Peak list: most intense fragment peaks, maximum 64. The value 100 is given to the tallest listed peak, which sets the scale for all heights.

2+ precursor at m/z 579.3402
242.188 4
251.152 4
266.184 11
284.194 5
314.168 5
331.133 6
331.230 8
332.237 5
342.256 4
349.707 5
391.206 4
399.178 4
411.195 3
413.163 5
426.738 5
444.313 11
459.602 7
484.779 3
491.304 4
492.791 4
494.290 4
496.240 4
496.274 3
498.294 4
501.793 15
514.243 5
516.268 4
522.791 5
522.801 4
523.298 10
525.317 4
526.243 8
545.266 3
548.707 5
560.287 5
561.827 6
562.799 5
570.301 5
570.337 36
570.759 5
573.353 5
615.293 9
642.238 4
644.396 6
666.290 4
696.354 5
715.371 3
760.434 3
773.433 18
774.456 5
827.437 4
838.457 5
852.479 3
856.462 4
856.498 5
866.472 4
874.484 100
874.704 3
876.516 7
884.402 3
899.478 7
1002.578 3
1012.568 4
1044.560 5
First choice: [+42.0106]-LKTEAEIALK (0.85)
Chemical formula: C52H92N12O17 | Calculated monoisotopic mass: 1156.6703 Da | Matched intensity: 52% | Backbone bonds with an ion: 7 of 9 | Source protein: Plectin (PLEC, Q15149) | Position in protein: 1985-1994 | Species: Homo sapiens | Stretches of unproven order: A8-K10
Annotated peaks: 331.230 (y(3)), 444.313 (y(4)), 573.353 (y(5)), 644.396 (y(6)), 773.433 (y(7)), 874.484 (y(8)), 1002.578 (y(9)), 501.793 (y(9)^2+), 284.194 (b(2)), 827.437 (b(7)), 856.462 (y(8)-H2O), 492.791 (y(9)-H2O^2+), 266.184 (b(2)-H2O), 496.274 (b(4)-H2O), 696.354 (b(6)-H2O), 570.337 (parent-H2O^2+), 314.168 (int. AEI)

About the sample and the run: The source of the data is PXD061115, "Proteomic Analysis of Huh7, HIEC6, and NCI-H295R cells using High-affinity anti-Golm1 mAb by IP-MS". This sample is of Homo sapiens origin. The proteins underwent trypsin digestion. Measurements were performed with Bruker Daltonics timsTOF series as the instrument.